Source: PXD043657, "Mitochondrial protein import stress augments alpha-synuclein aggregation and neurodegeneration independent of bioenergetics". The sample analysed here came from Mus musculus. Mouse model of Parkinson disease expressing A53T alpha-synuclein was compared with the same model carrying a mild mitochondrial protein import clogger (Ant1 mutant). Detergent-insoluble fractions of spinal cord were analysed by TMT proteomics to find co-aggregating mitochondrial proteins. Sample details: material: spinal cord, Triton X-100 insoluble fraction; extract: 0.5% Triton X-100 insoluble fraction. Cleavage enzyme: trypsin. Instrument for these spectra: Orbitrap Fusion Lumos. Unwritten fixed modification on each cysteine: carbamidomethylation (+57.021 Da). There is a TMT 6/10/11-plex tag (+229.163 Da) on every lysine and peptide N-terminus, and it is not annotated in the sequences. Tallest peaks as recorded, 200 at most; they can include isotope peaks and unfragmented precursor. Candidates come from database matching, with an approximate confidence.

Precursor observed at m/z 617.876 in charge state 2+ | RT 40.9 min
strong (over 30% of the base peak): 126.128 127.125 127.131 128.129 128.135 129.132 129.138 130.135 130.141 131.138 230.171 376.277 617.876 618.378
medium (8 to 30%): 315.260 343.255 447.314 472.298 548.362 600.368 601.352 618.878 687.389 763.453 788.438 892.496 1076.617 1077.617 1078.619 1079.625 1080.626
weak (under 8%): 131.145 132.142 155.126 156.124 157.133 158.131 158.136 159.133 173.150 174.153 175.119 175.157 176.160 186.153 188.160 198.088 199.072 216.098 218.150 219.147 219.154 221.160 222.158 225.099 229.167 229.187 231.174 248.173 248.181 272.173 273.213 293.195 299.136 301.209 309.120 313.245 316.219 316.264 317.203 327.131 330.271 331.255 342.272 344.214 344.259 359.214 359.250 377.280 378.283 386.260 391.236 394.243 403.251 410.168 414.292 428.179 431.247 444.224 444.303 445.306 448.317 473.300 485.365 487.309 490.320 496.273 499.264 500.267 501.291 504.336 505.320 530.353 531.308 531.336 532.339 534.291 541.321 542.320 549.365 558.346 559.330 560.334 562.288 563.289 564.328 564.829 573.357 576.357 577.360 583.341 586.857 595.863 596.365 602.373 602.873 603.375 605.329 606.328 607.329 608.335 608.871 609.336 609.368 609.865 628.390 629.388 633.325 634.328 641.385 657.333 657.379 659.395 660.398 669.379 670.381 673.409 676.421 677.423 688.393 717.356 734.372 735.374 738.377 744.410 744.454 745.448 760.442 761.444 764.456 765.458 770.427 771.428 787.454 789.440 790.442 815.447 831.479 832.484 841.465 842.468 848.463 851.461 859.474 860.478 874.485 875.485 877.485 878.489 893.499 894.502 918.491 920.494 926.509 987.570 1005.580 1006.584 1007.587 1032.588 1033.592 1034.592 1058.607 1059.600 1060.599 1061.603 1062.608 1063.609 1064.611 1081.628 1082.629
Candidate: IESQTAK (confidence 0.99)
Modifications: only the fixed ones
Elemental formula: C48[13C]8H97N11[15N]2O17
Monoisotopic mass: 1233.7334 Da
Explained intensity: 73%
Backbone bonds with an ion: 6 of 6
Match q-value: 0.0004
Taxon: Mus musculus
Residues the ladder does not order: none
Peak labels: 126.128 (tag reporter); 127.125 (tag reporter); 127.131 (tag reporter); 128.129 (tag reporter); 128.135 (tag reporter); 129.132 (tag reporter); 129.138 (tag reporter); 130.135 (tag reporter); 130.141 (tag reporter); 131.138 (tag reporter); 131.145 (tag reporter); 132.142 (tag reporter M+1); 198.088 (int SQ-H2O); 216.098 (int SQ); 230.171 (cleaved tag); 231.174 (cleaved tag M+1); 315.260 (a1); 316.264 (a1 M+1); 343.255 (b1); 344.259 (b1 M+1); 359.250 (y1-NH3); 376.277 (y1); 377.280 (y1 M+1); 378.283 (y1 M+2); 444.303 (a2); 445.306 (a2 M+1); 447.314 (y2); 448.317 (y2 M+1); 472.298 (b2); 473.300 (b2 M+1); 530.353 (y3-H2O); 531.336 (a3); 532.339 (a3 M+1); 541.321 (b3-H2O); 542.320 (b3-H2O M+1); 548.362 (y3); 549.365 (y3 M+1); 559.330 (b3); 560.334 (b3 M+1); 608.871 (precursor-H2O++); 609.368 (precursor-NH3++); 609.865 (precursor-NH3++ M+1); 617.876 (precursor++); 659.395 (y4-NH3); 660.398 (y4-NH3 M+1); 669.379 (b4-H2O); 670.381 (b4-H2O M+1); 676.421 (y4); 677.423 (y4 M+1); 687.389 (b4); 688.393 (b4 M+1); 745.448 (y5-H2O); 760.442 (a5); 761.444 (a5 M+1); 763.453 (y5); 764.456 (y5 M+1); 765.458 (y5 M+2); 770.427 (b5-H2O); 771.428 (b5-H2O M+1); 788.438 (b5); 789.440 (b5 M+1); 790.442 (b5 M+2); 831.479 (a6); 832.484 (a6 M+1); 841.465 (b6-H2O); 842.468 (b6-H2O M+1); 859.474 (b6); 860.478 (b6 M+1); 874.485 (y6-H2O); 875.485 (y6-H2O M+1); 892.496 (y6); 893.499 (y6 M+1); 894.502 (y6 M+2)